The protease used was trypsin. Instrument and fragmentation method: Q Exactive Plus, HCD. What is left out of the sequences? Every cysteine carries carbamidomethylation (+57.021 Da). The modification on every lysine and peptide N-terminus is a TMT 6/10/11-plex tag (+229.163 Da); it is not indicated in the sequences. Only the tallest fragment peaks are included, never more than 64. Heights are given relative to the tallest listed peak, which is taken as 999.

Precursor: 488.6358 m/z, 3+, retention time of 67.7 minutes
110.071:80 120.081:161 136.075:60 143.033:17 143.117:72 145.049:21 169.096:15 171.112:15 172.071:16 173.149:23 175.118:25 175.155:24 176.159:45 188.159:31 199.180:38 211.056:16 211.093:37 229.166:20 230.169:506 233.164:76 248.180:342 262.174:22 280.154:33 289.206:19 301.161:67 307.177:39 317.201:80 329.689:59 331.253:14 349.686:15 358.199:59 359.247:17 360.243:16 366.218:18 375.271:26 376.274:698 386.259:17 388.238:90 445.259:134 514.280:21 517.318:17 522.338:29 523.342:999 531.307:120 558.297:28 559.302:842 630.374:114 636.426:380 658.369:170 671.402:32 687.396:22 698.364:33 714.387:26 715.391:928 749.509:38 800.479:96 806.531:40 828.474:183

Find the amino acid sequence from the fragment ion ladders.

With a charge of 3+, the precursor at m/z 488.6358 amounts to 1462.886 Da as a neutral molecule.

y ladder as read from the C-terminus, with water plus a proton (19.018) as the base:
y1 376.274: +357.256 = K(+229.16)
y2 523.342: +147.068 = F
y3 636.426: +113.084 = L/I
y4 749.509: +113.083 = L/I
y5 806.531: +57.022 = G
End of the y ladder to MH+: 657.36 = a stretch of undetermined residues

From the N-terminus, the b series, with one proton (1.007) as its origin:
b1 317.201: +316.194 = S with the terminal +229.16
b2 388.238: +71.037 = A
b3 445.259: +57.021 = G
b4 559.302: +114.043 = N
b5 658.369: +99.067 = V
b6 715.391: +57.022 = G
b7 828.474: +113.083 = L/I
Step from the final b ion to the whole peptide (MH+ - H2O): 617.41 = a stretch of undetermined residues

So the match is SAGNVGIIFK, and its mass works out to 1462.891 Da. The steps do not tell L from I, so the letters chosen there are not shown by the ladders.

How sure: almost certain, 99%
Peak identities:
120.081 → imm(F)
143.117 → int. GI-CO
171.112 → int. GI
172.071 → int. GN
230.169 → cleaved tag
262.174 → y2++
289.206 → a1
317.201 → b1
359.247 → y1-NH3
360.243 → a2
376.274 → y1
388.238 → b2
445.259 → b3
523.342 → y2
531.307 → a4
559.302 → b4
630.374 → a5
636.426 → y3
658.369 → b5
687.396 → a6
698.364 → b6-NH3
715.391 → b6
749.509 → y4
800.479 → a7
806.531 → y5
828.474 → b7